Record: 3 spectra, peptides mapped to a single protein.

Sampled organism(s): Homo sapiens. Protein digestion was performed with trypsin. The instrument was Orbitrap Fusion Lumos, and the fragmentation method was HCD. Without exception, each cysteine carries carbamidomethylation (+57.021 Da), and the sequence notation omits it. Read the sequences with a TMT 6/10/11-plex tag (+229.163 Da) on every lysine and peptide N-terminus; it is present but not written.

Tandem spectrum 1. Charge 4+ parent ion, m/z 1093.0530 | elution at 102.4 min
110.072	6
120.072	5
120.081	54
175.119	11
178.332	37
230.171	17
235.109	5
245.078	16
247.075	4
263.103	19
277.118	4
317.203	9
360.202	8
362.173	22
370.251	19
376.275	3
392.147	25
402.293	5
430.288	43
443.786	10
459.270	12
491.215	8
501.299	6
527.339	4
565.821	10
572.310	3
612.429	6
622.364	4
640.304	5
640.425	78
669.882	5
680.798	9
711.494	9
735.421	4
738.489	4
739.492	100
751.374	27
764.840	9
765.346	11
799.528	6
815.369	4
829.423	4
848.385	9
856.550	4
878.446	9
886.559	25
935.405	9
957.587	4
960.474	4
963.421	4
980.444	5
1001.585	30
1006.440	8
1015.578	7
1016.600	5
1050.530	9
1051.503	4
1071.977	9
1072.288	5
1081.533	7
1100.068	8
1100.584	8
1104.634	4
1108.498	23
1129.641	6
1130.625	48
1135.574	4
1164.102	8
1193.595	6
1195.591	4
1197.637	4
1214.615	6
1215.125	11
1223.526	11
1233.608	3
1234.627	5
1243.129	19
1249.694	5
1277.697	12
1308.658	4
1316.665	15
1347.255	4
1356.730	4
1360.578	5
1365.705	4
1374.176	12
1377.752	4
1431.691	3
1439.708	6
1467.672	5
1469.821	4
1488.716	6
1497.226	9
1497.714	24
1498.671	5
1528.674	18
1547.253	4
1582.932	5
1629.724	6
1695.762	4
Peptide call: SLPIVFDEFVDMDFGTGAVKITPAHDQNDYEVGQR - 0.99
Peak labels:
110.072  imm(H)
120.081  imm(F)
175.119  y1+
230.171  tag ion
235.109  int. FD-CO
245.078  int. DE
247.075  int. DM
263.103  int. FD
277.118  int. EF
317.203  b1+
360.202  y3+
362.173  int. VFD
392.147  int. FDE
402.293  a2+
430.288  b2+
459.270  y4+
491.215  int. VFDE
527.339  b3+
572.310  int. PIVFD
612.429  a4+
640.425  b4+
680.798  y11++
711.494  a5+
739.492  b5+
751.374  y6+
764.840  y13++
765.346  y13++ M+1
815.369  y14++
848.385  y7-H2O+
886.559  b6+
963.421  y8-NH3+
980.444  y8+
1001.585  b7+
1050.530  y16++
1100.068  y17++
1108.498  y9+
1130.625  b8+
1135.574  y18++
1164.102  y19++
1214.615  y20++
1215.125  y20++ M+1
1223.526  y10+
1234.627  y21-NH3++
1243.129  y21++
1249.694  a9+
1277.697  b9+
1316.665  y22++
1360.578  y11+
1374.176  y23++
1439.708  y24++
1488.716  y25-NH3++
1497.226  y25++
1528.674  y13+
1629.724  y14+

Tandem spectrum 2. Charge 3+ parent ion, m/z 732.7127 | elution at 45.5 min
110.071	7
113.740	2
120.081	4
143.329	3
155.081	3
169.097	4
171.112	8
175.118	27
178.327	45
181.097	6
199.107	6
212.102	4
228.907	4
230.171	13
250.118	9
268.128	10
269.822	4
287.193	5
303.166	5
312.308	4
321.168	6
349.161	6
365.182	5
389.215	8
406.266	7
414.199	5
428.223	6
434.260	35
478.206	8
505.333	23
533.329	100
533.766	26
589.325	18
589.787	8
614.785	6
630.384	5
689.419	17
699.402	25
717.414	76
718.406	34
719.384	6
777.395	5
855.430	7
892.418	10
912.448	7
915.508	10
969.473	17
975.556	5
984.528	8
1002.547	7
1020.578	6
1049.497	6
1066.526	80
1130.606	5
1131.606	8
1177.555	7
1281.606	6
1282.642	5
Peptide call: GFVPSPTSQPGGHESLVDR - 0.99
Peak labels:
110.071  imm(H)
120.081  imm(F)
155.081  int. PG
171.112  int. PT-CO
175.118  y1+
181.097  int. PT-H2O
199.107  int. PT
212.102  int. PGG
230.171  tag ion
287.193  b1+
349.161  int. PGGH
389.215  y3+
406.266  a2+
414.199  int. PTSQ
428.223  y7++
434.260  b2+
478.206  int. PGGHE
505.333  a3+
533.329  b3+
533.766  y10++
589.325  y5+
630.384  b4+
689.419  a5+
699.402  b5-H2O+
717.414  b5+
855.430  y7+
912.448  y8+
915.508  b7+
969.473  y9+
984.528  b8-H2O+
1002.547  b8+
1049.497  y10-NH3+
1066.526  y10+
1130.606  b9+
1177.555  y11-NH3+
1281.606  y12+

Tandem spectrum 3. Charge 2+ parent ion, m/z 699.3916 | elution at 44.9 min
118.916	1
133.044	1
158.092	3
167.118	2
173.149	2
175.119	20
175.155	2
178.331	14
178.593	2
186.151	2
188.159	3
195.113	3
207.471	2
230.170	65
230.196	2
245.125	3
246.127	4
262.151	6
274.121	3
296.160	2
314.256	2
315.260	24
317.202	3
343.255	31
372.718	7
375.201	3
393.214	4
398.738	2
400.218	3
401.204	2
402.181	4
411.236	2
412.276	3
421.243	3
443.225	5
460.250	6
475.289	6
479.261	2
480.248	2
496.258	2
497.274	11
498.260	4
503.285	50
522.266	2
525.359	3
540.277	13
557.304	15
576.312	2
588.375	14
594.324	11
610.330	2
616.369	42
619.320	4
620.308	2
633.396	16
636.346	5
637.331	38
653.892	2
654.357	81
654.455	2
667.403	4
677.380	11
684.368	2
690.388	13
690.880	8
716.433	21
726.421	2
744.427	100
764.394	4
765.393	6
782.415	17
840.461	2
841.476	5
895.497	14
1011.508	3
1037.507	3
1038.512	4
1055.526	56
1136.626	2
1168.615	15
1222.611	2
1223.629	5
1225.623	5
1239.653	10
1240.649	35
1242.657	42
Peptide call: ICLQPPPTSR - 0.99
Peak labels:
133.044  imm(C(cam))
158.092  y1-NH3+
167.118  int. PP-CO
175.119  y1+
195.113  int. PP
230.170  tag ion
245.125  y2-NH3+
246.127  int. CL-CO
262.151  y2+
274.121  int. CL
296.160  int. PPT
315.260  a1+
343.255  b1+
393.214  int. PPPT
402.181  int. CLQ
443.225  y4-NH3+
460.250  y4+
475.289  a2+
480.248  int. PPPTS
503.285  b2+
540.277  y5-NH3+
557.304  y5+
588.375  a3+
616.369  b3+
636.346  y6-H2O+
637.331  y6-NH3+
654.357  y6+
690.388  precursor-H2O++
690.880  precursor-NH3++
716.433  a4+
726.421  b4-H2O+
744.427  b4+
765.393  y7-NH3+
782.415  y7+
841.476  b5+
895.497  y8+
1038.512  y9-NH3+
1055.526  y9+
1136.626  b8+

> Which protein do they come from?
Valine--tRNA ligase (VARS1, P26640).

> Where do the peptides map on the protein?
ICLQPPPTSR (40-49), SLPIVFDEFVDMDFGTGAVKITPAHDQNDYEVGQR (572-606), GFVPSPTSQPGGHESLVDR (967-985).

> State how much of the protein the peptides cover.
5% (64 of 1264 residues).